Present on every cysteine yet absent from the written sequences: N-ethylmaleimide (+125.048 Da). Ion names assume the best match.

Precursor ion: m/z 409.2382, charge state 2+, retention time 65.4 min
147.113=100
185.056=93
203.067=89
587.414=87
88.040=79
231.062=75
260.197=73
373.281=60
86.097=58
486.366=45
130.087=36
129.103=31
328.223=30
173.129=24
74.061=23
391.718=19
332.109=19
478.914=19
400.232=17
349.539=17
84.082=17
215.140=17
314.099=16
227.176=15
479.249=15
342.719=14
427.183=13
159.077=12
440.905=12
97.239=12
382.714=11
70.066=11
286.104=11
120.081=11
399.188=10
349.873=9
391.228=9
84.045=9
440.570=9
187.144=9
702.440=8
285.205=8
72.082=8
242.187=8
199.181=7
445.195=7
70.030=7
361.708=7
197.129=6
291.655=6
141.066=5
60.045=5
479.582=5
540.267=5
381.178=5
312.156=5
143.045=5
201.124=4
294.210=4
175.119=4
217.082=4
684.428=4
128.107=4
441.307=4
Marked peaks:
* 147.113 = y1
* 260.197 = y2
* 373.281 = y3
* 486.366 = y4
* 587.414 = y5
* 294.210 = y5++
* 702.440 = y6
* 231.062 = b2
* 332.109 = b3
* 445.195 = b4
* 129.103 = y1-H2O
* 130.087 = y1-NH3
* 242.187 = y2-H2O
* 285.205 = y5-H2O++
* 684.428 = y6-H2O
* 342.719 = y6-H2O++
* 314.099 = b3-H2O
* 427.183 = b4-H2O
* 540.267 = b5-H2O
* 88.040 = a1
* 203.067 = a2
* 400.232 = prec-H2O++
* 187.144 = int TL-CO
* 197.129 = int TL-H2O
* 199.181 = int LL-CO
* 215.140 = int TL
* 217.082 = int DT
* 227.176 = int LL
* 328.223 = int TLL
* 441.307 = int TLLL
* 74.061 = immonium T
* 84.082 = immonium K-NH3
* 86.097 = immonium L/I
Peptide candidates:
  DDTLLLK 99%
Theoretical neutral mass: 816.4593 Da
Error: +3.1 ppm
Explained intensity: 72%
Bond coverage: 6 of 6
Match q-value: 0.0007
Source protein: Heat shock protein 60A (Hsp60A, O02649)
Location: 349-355
Protein's organism: Drosophila melanogaster
Residues the ladder does not order: none

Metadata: The sample originates from Drosophila melanogaster. S2R+ cells depleted by dsRNA over 6 days, MG132 for 6 h before RIPA lysis; SILAC heavy/light lysates mixed 1:1, in-gel trypsin digestion, C18 StageTips; LC-MS/MS on Q Exactive Plus, MaxQuant quantification. The sample: strain: S2R+; material: cells; silac mix: Hakai knockdown (heavy) vs lacZ control knockdown (light), forward. Enzyme: trypsin. Precursors were fragmented using HCD; instrument: Q Exactive Plus.